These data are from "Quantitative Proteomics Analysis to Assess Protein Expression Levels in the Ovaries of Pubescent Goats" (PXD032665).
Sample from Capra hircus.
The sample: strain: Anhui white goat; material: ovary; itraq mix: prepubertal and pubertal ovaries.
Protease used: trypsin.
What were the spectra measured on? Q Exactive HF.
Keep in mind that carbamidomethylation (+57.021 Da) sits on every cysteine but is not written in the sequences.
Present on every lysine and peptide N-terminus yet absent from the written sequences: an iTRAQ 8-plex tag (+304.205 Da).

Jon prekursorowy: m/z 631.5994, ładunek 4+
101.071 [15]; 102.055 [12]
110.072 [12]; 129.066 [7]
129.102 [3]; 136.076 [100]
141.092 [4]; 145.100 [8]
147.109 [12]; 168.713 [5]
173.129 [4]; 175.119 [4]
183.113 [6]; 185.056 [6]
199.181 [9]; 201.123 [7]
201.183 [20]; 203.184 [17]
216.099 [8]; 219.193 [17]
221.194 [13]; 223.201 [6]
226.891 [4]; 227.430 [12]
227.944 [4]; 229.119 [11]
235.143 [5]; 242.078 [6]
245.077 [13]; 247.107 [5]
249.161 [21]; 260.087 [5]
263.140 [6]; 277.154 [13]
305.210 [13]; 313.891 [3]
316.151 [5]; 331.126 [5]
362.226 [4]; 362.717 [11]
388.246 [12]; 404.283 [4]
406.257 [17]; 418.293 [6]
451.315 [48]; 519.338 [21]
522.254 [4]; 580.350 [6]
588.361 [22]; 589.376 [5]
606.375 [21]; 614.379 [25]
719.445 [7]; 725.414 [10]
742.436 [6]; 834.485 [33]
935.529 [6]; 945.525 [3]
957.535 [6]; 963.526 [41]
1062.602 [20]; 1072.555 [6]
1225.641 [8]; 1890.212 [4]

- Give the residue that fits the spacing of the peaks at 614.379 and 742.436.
  Delta = 128.057; match: glutamine (Q) (residue mass 128.059).

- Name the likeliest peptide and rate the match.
  TLSLDEVYLIDSGAQYK
Probability correct: 0.99

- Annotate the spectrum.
  Imm-Q 101.07, Imm-E 102.06, internal-GA 129.07, Imm-Y 136.08, internal-LS-CO 173.13, internal-LS-H2O 183.11, internal-LS 201.12, internal-SGA 216.10, internal-LD 229.12, internal-VY-CO 235.14, internal-DSG-H2O 242.08, internal-DE 245.08, internal-YL-CO 249.16, internal-DSG 260.09, internal-VY 263.14, internal-YL 277.15, tag ion 305.21, internal-SLD 316.15, internal-DSGA 331.13, b1 406.26, y1 451.32, b2 519.34, b3-H2O 588.36, b3 606.38, y2 614.38, y3-NH3 725.41, y3 742.44, b5 834.49, a6 935.53, b6-H2O 945.53, y6 957.54, b6 963.53, b7 1062.60, y7 1072.56, b8 1225.64